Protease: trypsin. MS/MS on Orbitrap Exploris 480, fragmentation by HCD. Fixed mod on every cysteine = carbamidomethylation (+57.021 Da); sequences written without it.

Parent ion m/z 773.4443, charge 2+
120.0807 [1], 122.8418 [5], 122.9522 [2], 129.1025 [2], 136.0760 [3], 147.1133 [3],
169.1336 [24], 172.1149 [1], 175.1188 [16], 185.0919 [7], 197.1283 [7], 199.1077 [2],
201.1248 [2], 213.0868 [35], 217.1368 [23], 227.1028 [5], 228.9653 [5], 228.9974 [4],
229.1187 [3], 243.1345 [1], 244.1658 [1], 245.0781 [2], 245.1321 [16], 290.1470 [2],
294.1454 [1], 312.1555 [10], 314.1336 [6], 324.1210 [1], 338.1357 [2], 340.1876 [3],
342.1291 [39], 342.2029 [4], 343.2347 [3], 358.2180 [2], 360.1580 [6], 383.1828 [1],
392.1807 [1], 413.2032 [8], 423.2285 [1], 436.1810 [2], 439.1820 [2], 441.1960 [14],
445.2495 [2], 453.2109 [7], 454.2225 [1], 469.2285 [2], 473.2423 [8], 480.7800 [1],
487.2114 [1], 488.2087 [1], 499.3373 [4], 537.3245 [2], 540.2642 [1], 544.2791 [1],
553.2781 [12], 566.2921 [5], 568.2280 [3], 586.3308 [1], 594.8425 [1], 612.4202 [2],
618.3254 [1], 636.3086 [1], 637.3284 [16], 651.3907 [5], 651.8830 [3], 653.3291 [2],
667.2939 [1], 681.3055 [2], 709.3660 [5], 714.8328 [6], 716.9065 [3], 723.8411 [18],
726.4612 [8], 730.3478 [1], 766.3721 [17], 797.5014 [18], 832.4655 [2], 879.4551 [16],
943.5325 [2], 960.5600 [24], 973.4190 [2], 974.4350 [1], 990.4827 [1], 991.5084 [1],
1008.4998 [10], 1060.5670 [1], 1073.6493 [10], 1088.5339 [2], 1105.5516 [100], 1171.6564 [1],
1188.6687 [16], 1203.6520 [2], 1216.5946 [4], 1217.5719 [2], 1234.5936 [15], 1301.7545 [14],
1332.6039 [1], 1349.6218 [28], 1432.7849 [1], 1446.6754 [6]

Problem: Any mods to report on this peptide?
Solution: No, none to report.

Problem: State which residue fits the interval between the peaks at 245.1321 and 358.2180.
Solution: The observed gap, 113.0859, agrees with the residue mass of leucine or isoleucine (L/I), 113.0841.

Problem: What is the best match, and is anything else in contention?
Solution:
1) LMLDLYANIRPVK | 0.99

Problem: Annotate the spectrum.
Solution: 147.11 y1+, 343.23 y3+, 499.34 y4+, 612.42 y5+, 726.46 y6+, 797.50 y7+, 960.56 y8+, 480.78 y8++, 1073.65 y9+, 537.32 y9++, 1188.67 y10+, 594.84 y10++, 1301.75 y11+, 651.39 y11++, 1432.78 y12+, 716.91 y12++, 245.13 b2+, 358.22 b3+, 473.24 b4+, 586.33 b5+, 1203.65 b10+, 129.10 y1-H2O+, 943.53 y8-NH3+, 1171.66 y10-NH3+, 217.14 a2+, 445.25 a4+, 342.20 int(LDL), 360.16 int(MLD), 392.18 int(DLY), 136.08 immonium Y
Probable co-eluting peptide: VPDEPELEALYDR, 2+, precursor 773.38. Ions: 175.12 y1+, 197.13 b2+, 290.15 y2+, 312.16 b3+, 441.20 b4+, 453.21 y3+, 566.29 y4+, 637.33 y5+, 667.29 b6+, 766.37 y6+, 879.46 y7+, 1008.50 y8+, 1105.55 y9+, 1234.59 y10+, 1349.62 y11+, 1446.68 y12+